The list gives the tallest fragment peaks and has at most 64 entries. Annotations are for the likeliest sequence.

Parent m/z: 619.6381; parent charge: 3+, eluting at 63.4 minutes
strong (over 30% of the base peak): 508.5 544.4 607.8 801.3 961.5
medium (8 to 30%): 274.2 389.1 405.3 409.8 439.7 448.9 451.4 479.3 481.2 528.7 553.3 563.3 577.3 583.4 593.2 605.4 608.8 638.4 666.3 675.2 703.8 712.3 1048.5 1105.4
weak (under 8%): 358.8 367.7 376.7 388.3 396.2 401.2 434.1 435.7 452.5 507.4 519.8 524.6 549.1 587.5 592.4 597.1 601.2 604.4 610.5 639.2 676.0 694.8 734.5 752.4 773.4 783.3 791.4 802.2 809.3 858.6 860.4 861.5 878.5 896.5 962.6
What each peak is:
y2 508.5
b5 961.5
b7-18^2 544.4
b4 801.3
b6 1048.5
y1 451.4
y9^2 or b9^2 675.2
b3 638.4
b10^2 or y10^2 703.8
y6^2 448.9
b5^2 or a2 481.2
y3-18 605.4
b7^2 553.3
y5^2 405.3
y6-18^2 439.7
b7 1105.4
y7^2 528.7
y5 809.3
y6 896.5
y4 752.4
b4 isotope 802.2
b5 isotope 962.6
y4-18 734.5
b3 isotope 639.2
Putative peptide: [+304.2071]-FGEYC[+57.0215]SGEDGK[+304.2071] - 99%
PTMs: a TMTpro tag on the N-terminus, carbamidomethylation on C5 and a TMTpro tag on K11
Elemental formula: C68[13C]14H123N15[15N]4O27S
Measured neutral mass: 1855.892 Da

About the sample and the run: The origin of the sample is Mus musculus. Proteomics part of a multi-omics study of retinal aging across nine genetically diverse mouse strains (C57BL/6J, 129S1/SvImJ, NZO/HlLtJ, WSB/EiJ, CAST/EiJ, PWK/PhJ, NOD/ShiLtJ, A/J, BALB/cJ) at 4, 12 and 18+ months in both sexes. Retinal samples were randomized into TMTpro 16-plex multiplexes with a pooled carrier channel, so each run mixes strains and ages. Proteins were cut into peptides with trypsin. Mass spectrometer: Orbitrap Eclipse. Fragmentation method: CID. Fragment masses are of low resolution, good to about 0.5 m/z.